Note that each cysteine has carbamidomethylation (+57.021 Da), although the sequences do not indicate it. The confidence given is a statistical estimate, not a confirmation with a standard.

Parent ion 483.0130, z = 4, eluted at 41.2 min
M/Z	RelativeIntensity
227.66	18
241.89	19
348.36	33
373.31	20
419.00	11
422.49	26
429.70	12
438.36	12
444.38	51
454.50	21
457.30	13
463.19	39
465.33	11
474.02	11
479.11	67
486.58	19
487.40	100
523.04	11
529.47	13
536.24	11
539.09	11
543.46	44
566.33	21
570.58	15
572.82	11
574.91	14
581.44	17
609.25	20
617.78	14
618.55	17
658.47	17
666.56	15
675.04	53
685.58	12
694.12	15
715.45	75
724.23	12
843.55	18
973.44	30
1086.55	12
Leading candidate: SRTHVNYDIKGDVAVVR - 99%
Calculated monoisotopic mass: 1928.0228 Da | Precursor error: +0.0 ppm | Share of listed intensity explained: 71% | Protein match: enoyl-CoA hydratase (LOC110090547, A0A6J0VAI3)
Fragment annotation: 241.89 = b4++ | 348.36 = b6++ | 373.31 = y3 | 422.49 = y8++ | 429.70 = b7++ | 444.38 = y4 | 463.19 = b12+++ | 465.33 = b4-NH3 | 479.11 = y9++ | 487.40 = b8++ | 536.24 = y10++ | 543.46 = y5 | 581.44 = b5 | 617.78 = y11++ | 658.47 = y6 | 675.04 = y12++ | 694.12 = b12++ | 715.45 = y7 | 843.55 = y8 or y15++ | 973.44 = b8 | 1086.55 = b9

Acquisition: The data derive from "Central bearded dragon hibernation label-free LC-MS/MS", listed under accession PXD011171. The sample is from Pogona vitticeps. Digested with trypsin. Acquired on Orbitrap Fusion Lumos. Expect fragment mass errors of up to 0.5 m/z.